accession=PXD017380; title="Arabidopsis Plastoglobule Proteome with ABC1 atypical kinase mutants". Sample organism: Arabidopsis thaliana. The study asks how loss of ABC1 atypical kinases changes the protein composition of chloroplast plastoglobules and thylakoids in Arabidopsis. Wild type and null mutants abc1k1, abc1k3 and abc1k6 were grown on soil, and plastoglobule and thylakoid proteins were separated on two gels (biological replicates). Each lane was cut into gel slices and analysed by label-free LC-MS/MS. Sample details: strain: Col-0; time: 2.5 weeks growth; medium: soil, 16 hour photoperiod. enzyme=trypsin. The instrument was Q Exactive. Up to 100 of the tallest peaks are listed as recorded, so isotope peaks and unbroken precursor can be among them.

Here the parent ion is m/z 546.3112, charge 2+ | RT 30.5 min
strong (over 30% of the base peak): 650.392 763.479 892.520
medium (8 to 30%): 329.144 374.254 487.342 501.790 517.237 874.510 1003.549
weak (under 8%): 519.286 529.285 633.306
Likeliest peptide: AQELYLQVK [good, 90%]
Modified residues: none
Theoretical neutral mass: 1090.6023 Da
Precursor error: +5.1 ppm
Explained intensity: 78%
Observed mass: 1090.608 Da
Explained peaks: y_5 (650.392), y_6 (763.479), y_7 (892.520), b_3 (329.144), y_7-H2O (874.510), y_8-NH3 (1003.549), y_8-H2O²⁺ (501.790)